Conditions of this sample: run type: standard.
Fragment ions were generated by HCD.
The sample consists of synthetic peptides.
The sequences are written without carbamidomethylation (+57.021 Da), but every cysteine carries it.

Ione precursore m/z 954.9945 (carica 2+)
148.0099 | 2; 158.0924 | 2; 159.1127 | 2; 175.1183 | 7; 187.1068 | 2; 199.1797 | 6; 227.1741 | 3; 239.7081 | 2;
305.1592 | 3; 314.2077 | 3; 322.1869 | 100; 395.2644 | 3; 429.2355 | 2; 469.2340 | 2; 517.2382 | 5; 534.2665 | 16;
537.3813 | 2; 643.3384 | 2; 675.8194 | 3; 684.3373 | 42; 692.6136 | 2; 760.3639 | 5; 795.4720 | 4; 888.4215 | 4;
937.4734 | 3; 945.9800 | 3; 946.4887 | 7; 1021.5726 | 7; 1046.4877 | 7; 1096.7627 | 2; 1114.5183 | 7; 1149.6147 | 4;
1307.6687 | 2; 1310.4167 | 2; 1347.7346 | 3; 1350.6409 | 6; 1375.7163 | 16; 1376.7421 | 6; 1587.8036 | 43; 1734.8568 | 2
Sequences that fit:
  LISVEPRPEQPEPDFR (0.99)
Calculated monoisotopic mass: 1907.9741 Da
Share of listed intensity explained: 89%
Bonds covered: 9 of 15
Residues whose order the peaks leave open: V4-E5, P6-R7, P8-E9, P11-E12, P13-D14
Assigned peaks: 158.09: y1-NH3+ | 159.11: internal SV-CO | 175.12: y1+ | 187.11: internal SV | 199.18: a2+ | 227.17: b2+ | 305.16: y2-NH3+ | 314.21: b3+ | 322.19: y2+ | 395.26: b4-H2O+ | 429.24: internal ISVE | 517.24: y4-NH3+ | 534.27: y4+ | 675.82: y11-NH3++ | 684.34: y11++ | 760.36: y6+ | 795.47: b7+ | 888.42: y7+ | 945.98: precursor-H2O++ | 946.49: precursor-NH3++ | 1021.57: b9+ | 1114.52: y9+ | 1149.61: b10+ | 1350.64: y11-NH3+ | 1375.72: b12+ | 1587.80: b14+ | 1734.86: b15+